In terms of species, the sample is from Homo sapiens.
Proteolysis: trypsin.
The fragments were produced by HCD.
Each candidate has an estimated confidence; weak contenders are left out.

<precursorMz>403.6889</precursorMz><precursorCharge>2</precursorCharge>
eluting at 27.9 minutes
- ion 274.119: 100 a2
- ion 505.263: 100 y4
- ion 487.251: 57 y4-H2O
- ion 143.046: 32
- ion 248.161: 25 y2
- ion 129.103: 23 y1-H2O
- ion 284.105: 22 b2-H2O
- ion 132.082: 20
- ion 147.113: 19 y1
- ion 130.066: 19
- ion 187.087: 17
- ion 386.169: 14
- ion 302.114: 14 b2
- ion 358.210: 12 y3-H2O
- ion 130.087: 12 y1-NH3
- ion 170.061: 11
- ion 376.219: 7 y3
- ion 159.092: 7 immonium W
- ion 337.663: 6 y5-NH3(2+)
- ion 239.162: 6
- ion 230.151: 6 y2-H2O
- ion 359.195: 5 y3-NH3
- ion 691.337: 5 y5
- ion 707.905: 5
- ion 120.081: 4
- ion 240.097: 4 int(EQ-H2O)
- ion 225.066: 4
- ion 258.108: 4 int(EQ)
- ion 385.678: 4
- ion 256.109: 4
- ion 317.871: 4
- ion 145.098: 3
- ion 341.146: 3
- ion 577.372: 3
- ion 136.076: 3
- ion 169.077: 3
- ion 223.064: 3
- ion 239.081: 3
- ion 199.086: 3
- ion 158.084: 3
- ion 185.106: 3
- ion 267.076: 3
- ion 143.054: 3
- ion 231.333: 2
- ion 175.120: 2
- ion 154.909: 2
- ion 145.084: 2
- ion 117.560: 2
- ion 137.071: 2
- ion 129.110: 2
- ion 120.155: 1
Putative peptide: DWEQTK
Assignment confidence: 99%
Chemical formula: C35H51N9O13
Monoisotopic mass: 805.3606 Da
Explained intensity: 69%
Cleavages seen: 5 of 5
Order taken from the database: none